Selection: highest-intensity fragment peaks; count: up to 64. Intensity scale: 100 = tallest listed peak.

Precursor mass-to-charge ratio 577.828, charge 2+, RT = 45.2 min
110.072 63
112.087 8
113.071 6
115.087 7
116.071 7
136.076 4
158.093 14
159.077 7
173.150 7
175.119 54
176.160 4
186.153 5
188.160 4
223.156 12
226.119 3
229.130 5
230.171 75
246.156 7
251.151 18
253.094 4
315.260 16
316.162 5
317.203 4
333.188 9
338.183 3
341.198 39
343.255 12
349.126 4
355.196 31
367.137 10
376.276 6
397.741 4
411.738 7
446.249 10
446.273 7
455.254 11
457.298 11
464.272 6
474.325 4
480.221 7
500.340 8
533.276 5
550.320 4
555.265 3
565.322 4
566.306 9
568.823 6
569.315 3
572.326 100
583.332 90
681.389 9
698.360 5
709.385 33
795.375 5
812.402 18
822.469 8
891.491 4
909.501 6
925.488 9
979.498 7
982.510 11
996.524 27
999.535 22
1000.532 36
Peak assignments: immonium H 110.072; immonium R-NH3 112.087; y1-NH3 158.093; internal SA 159.077; y1 175.119; internal HL-CO 223.156; y2-NH3 229.130; cleaved tag 230.171; y2 246.156; internal HL 251.151; internal DH 253.094; a1 315.260; y3-NH3 316.162; y3 333.188; internal HLS 338.183; b1 343.255; b4++ 355.196; internal NDH 367.137; b5++ 411.738; b6-H2O++ 446.249; y4 446.273; b6++ 455.254; b2 457.298; internal NDHL 480.221; y5-H2O 565.322; y5-NH3 566.306; precursor-H2O++ 568.823; precursor-NH3++ 569.315; b3 572.326; y5 583.332; a4 681.389; y6 698.360; b4 709.385; y7-NH3 795.375; y7 812.402; b5 822.469; b6-H2O 891.491; b6 909.501
Match: (tmt)-INDHLSAR
Certainty: 0.99
PTMs: a TMT 6/10/11-plex tag on the N-terminus
Formula: C46[13C]4H84N15[15N]O15
Matched intensity: 74%
Backbone bonds with an ion: 7 of 7
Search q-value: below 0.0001
Source protein: Chloride intracellular channel Clic (Clic, Q9VY78)
Location: 154-161

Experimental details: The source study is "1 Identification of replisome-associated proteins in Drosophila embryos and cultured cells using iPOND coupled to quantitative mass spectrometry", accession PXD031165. The sample was obtained from Drosophila melanogaster. The protease used was trypsin. The method of fragmentation was HCD.